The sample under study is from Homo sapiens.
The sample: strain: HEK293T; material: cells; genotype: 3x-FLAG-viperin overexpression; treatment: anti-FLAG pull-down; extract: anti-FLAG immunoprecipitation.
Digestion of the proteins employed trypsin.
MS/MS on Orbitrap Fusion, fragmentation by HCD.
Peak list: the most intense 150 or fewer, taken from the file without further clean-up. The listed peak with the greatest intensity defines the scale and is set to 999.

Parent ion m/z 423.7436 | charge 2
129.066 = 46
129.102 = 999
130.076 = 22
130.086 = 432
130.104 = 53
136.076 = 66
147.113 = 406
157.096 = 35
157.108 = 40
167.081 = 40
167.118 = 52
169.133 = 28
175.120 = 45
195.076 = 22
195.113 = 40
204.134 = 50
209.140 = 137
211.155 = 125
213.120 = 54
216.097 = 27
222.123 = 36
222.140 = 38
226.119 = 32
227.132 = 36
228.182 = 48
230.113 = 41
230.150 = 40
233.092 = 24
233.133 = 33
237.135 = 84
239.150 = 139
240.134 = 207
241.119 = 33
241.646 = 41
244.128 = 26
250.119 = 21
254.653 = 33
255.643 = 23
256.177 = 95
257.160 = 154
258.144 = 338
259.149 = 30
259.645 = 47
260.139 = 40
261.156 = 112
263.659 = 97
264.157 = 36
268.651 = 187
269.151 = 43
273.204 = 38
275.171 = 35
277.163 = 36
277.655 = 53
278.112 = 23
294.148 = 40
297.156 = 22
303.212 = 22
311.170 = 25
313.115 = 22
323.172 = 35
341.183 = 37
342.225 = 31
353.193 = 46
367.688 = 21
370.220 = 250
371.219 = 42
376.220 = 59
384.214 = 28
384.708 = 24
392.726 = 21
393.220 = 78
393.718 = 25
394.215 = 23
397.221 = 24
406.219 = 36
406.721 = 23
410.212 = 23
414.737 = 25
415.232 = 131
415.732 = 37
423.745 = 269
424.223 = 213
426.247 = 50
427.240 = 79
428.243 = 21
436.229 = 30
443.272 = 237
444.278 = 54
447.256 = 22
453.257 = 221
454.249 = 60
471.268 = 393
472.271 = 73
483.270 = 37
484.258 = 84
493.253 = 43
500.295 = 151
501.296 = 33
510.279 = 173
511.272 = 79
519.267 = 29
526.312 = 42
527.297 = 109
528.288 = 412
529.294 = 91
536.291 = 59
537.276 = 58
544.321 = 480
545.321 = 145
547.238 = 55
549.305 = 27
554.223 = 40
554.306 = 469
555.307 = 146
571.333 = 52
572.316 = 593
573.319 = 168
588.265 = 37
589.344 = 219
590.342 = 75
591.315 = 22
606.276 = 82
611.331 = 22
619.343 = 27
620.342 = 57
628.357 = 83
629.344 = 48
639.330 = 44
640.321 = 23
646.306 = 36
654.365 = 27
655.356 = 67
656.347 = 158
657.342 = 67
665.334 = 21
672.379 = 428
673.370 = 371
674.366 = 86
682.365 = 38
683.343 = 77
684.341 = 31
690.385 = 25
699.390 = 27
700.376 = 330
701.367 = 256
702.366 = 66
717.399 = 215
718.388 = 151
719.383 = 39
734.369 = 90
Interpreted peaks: 147.113 y1, 275.171 y2, 376.220 y3, 591.315 y5, 690.385 y6, 256.177 b2, 370.220 b3, 471.268 b4, 572.316 b5, 700.376 b6, 129.102 y1-H2O, 130.086 y1-NH3, 257.160 y2-H2O, 258.144 y2-NH3, 239.150 b2-NH3, 353.193 b3-NH3, 453.257 b4-H2O, 227.132 b4-H2O^2, 554.306 b5-H2O, 277.655 b5-H2O^2, 682.365 b6-H2O, 683.343 b6-NH3, 228.182 a2, 342.225 a3, 443.272 a4, 544.321 a5, 672.379 a6, 414.737 prec-H2O^2, 415.232 prec-NH3^2, 423.745 prec^2, 130.104 y1-H2O iso1, 259.149 y2-NH3 iso1, 415.732 prec-NH3^2 iso1, 444.278 a4 iso1, 472.271 b4 iso1, 545.321 a5 iso1, 555.307 b5-H2O iso1, 573.319 b5 iso1, 684.341 b6-NH3 iso1
Candidate: RVNTTQK 99%
Elemental formula: C34H63N13O12; Organism: Homo sapiens; Stretches of unproven order: none